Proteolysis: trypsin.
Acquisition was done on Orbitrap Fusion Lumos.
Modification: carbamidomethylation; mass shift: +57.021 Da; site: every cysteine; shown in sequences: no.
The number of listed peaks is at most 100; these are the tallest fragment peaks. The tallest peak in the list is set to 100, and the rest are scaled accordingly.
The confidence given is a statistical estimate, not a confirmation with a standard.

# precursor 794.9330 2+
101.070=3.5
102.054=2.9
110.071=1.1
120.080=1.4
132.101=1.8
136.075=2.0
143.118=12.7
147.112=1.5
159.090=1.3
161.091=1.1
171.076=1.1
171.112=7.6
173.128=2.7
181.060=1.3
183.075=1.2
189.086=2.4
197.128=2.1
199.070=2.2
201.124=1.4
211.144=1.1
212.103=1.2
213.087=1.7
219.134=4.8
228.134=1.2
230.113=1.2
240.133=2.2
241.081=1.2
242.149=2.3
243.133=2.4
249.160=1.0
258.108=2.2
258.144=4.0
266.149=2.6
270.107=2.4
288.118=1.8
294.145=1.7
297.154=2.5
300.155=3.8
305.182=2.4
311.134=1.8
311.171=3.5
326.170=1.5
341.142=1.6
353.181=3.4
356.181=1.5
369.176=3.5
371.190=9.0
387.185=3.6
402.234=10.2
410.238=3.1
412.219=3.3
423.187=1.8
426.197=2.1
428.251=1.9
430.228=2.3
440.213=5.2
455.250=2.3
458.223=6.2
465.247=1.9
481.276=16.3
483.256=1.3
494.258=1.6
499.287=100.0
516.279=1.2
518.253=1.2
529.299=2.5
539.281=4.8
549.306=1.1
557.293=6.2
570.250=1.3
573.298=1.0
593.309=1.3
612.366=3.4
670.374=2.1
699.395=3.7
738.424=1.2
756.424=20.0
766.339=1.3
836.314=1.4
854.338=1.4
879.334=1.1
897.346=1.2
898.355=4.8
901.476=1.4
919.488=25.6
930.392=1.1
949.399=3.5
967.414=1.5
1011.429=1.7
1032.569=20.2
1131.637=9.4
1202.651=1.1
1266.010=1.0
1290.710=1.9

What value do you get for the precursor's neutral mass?
In daltons, 1587.851, from (m/z − 1.00728) × 2.

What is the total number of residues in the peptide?
Number of residues: 16.

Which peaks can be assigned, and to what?
147.112 [y1+ +K], 305.182 [y3+ +GT], 402.234 [y4+ +P], 499.287 [y5+ +P], 612.366 [y6+ +L], 699.395 [y7+ +S], 756.424 [y8+ +G], 919.488 [y9+ +Y], 1032.569 [y10+ +I], 1131.637 [y11+ +V], 171.112 [b2+ +GL], 300.155 [b3+ +E], 387.185 [b4+ +S], 458.223 [b5+ +A], 557.293 [b6+ +V], 670.374 [b7+ +I], 481.276 [y5-H2O+], 901.476 [y9-H2O+], 369.176 [b4-H2O+], 440.213 [b5-H2O+], 539.281 [b6-H2O+], 143.118 [a2+], 430.228 [a5+], 529.299 [a6+], 173.128 [int. SL-CO], 201.124 [int. SL], 211.144 [int. LP], 240.133 [int. SAV-H2O], 243.133 [int. LE], 258.144 [int. SAV], 270.107 [int. ESA-H2O], 288.118 [int. ESA], 353.181 [int. PPGT], 102.054 [Imm-E], 136.075 [Imm-Y]

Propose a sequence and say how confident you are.
- GLESAVIYGSLPPGTK, probability 0.99

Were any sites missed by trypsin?
Missed sites: 0.

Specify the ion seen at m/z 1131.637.
The ion observed at m/z 1131.637 is y11+. It represents the last 11 residues (VIYGSLPPGTK), charge 1+.